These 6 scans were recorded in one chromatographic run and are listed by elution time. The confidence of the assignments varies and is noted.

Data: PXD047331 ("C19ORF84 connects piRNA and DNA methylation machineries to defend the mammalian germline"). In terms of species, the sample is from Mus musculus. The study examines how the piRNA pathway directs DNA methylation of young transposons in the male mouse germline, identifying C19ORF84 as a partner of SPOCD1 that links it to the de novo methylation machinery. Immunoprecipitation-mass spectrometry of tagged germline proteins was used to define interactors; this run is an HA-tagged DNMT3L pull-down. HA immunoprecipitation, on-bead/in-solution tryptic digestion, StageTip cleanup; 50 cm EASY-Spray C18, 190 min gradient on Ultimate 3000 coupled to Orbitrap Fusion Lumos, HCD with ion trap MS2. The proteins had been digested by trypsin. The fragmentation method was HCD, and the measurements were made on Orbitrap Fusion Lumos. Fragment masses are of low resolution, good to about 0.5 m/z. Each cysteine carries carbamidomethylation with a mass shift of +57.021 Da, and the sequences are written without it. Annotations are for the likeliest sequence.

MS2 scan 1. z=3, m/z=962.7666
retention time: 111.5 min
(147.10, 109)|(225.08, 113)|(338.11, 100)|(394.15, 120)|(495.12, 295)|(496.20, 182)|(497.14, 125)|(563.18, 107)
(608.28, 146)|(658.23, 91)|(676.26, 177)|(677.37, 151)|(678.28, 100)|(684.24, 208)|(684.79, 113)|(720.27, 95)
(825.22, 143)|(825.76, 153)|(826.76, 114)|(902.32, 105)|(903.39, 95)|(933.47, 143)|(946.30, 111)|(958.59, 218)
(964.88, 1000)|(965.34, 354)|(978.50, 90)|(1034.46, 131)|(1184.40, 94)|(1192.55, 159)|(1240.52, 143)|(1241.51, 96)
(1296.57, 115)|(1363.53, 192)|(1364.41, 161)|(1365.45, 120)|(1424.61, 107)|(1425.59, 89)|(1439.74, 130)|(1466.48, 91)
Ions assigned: 147.10 -> y1 +K, 394.15 -> y3 +CS, 495.12 -> y4 +T, 608.28 -> y5 +I, 902.32 -> y7 +FF, 1296.57 -> y24^2, 225.08 -> b2 +HS, 563.18 -> b6, 676.26 -> b7 +L, 1240.52 -> b13, 1424.61 -> b15 +PS, 1241.51 -> b13 13C, 1425.59 -> b15 13C
Leading candidate: HSAPGLLSM(+15.99)AN(+0.98)SGPSTNGCQFFITCSK, probability 65% / HSAPGLLSM(+15.99)ANSGPSTN(+0.98)GCQFFITCSK, probability 20%
These differ only in where the modification sits.

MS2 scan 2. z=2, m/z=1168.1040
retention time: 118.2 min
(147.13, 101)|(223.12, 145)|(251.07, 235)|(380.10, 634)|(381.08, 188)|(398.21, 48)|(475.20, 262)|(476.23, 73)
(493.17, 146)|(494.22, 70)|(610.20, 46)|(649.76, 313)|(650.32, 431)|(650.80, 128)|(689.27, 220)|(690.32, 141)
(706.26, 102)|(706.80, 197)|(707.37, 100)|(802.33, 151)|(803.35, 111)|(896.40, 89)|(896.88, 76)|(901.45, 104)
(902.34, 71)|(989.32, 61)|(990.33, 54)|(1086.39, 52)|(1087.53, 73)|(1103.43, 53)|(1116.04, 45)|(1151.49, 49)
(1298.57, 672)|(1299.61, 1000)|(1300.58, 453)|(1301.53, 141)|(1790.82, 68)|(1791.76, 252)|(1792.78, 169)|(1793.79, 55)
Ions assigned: 475.20 -> y4, 689.27 -> y6 +TI, 802.33 -> y7 +I, 901.45 -> y8 +V, 1086.39 -> y10 +GQ, 1298.57 -> y12 +PD, 650.32 -> y12^2, 706.80 -> y13^2 +L, 1790.82 -> y16 +SYE, 147.13 -> a2, 896.40 -> a8, 476.23 -> y4 13C, 902.34 -> y8 13C
Leading candidate: SSLEKSYELPDGQVITIGNER, probability 80%

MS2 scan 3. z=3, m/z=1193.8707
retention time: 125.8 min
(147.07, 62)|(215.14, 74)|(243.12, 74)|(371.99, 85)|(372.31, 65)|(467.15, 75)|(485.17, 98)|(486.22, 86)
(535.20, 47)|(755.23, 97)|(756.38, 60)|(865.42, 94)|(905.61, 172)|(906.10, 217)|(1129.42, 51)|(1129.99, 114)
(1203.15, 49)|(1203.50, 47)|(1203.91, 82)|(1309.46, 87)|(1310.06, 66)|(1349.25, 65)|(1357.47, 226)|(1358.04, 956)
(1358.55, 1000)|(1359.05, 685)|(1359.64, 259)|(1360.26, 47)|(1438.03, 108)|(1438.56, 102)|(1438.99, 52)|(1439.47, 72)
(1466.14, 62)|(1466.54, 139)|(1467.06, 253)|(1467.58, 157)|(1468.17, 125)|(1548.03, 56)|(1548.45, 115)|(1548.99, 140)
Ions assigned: none
Leading candidate: no peptide assigned

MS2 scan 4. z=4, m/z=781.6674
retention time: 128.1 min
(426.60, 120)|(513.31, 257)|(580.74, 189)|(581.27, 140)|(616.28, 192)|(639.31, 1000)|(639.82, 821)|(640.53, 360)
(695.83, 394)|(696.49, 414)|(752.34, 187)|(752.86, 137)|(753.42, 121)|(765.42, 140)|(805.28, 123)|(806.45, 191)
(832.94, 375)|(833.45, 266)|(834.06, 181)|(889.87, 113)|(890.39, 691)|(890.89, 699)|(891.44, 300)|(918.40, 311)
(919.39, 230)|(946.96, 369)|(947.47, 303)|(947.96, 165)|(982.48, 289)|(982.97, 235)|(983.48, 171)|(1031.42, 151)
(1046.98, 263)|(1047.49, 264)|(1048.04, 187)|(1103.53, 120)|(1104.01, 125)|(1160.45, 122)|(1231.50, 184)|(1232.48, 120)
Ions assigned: 513.31 -> y4, 639.82 -> y11^2, 696.49 -> y12^2 +L, 752.86 -> y13^2 +I, 833.45 -> y14^2 +C, 890.89 -> y15^2 +D, 946.96 -> y16^2 +L, 982.48 -> y17^2 +A, 1047.49 -> y18^2 +E, 1104.01 -> y19^2 +L, 805.28 -> b9, 918.40 -> b10 +L, 1031.42 -> b11 +L, 580.74 -> b12^2 +E, 1231.50 -> b13 +A, 616.28 -> b13^2, 1160.45 -> b12 or y20^2, 919.39 -> b10 13C, 1232.48 -> b13 13C
Leading candidate: KDGSASGTTLLEALDCILPPTR(+0.98)PTDKPLR, probability 25%

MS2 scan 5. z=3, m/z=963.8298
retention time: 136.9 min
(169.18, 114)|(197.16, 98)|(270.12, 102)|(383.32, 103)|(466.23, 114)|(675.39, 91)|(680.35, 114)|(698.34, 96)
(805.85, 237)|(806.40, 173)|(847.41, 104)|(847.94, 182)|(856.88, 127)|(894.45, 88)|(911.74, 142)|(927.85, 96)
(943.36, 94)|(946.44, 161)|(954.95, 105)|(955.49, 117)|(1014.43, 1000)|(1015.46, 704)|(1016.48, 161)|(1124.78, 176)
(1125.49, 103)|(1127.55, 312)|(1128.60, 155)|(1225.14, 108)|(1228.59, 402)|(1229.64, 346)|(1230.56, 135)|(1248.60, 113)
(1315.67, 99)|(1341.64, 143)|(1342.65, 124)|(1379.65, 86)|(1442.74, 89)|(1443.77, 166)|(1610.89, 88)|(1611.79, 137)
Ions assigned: 1315.67 -> y24^2, 1379.65 -> y25^2 +Q, 856.88 -> b16^2, 675.39 -> y6-NH3, 466.23 -> b4-H2O, 911.74 -> b17-H2O^2, 847.41 -> b23^3 or b16-H2O^2
Leading candidate: EQLLQSNPVLEAFGNAKTVRNDNSSR with an M+2 precursor, probability 50% / IEPVGIQRSYKPEHAGLASHNLCGQK, probability 5%
The fragments do not clearly separate these candidates.

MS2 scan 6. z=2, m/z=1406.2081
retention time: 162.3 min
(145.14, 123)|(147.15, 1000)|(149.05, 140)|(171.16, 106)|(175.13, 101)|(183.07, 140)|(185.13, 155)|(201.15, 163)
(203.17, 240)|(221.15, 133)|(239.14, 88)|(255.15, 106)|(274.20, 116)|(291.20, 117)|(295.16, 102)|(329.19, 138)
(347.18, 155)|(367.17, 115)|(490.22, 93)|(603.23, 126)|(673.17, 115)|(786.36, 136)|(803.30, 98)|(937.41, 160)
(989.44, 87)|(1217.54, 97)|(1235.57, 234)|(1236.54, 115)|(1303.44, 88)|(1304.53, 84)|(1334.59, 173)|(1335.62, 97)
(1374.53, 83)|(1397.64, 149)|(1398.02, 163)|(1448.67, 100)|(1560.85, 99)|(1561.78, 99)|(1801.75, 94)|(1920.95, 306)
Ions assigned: 147.15 -> y1 +K, 347.18 -> y3 +IS, 937.41 -> y9, 1235.57 -> y13, 1334.59 -> y14 +V, 1560.85 -> y16 +LI, 329.19 -> y3-H2O, 1217.54 -> y13-H2O, 1236.54 -> y13 13C, 1335.62 -> y14 13C, 1561.78 -> y16 13C
Leading candidate: M(+15.99)ITGTSQADCAVLIVAAGVGEFEAGISK, probability 60%